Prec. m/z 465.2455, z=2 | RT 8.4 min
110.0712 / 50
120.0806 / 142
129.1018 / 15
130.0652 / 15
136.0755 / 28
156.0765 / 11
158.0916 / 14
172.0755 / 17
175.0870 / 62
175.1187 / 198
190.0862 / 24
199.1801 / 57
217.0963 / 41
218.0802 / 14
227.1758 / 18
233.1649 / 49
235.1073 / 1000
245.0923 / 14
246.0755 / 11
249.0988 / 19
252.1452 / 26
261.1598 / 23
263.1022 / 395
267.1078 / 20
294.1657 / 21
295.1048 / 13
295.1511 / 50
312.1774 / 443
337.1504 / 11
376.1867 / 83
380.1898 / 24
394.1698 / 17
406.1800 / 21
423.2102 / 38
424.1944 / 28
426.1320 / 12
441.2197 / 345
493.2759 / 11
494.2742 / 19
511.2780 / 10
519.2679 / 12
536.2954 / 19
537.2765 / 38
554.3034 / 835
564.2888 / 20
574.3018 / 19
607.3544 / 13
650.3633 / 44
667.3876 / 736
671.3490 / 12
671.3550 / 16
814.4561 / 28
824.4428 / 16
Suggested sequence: DFLLEHR
Probability: 0.99
Other candidates: none
PTMs: none
Chemical formula: C42H64N12O12
Calculated mass: 928.4767 Da
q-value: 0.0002
Order taken from the database: none
Matched peaks: 175.1187: y1 | 312.1774: y2 | 441.2197: y3 | 554.3034: y4 | 667.3876: y5 | 814.4561: y6 | 263.1022: b2 | 376.1867: b3 | 158.0916: y1-17 | 294.1657: y2-18 | 295.1511: y2-17 | 423.2102: y3-18 | 424.1944: y3-17 | 536.2954: y4-18 | 537.2765: y4-17 | 650.3633: y5-17 | 245.0923: b2-18 | 235.1073: a2 | 199.1801: LL-28 internal | 227.1758: LL internal | 233.1649: FL-28 internal | 249.0988: EH-18 internal | 261.1598: FL internal | 267.1078: EH internal | 380.1898: LEH internal | 493.2759: LLEH internal | 110.0712: H immonium | 120.0806: F immonium

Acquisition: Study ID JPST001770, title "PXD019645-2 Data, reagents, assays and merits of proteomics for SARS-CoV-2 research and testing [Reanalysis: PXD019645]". The sample was digested using trypsin. Spectra from Orbitrap Fusion Lumos.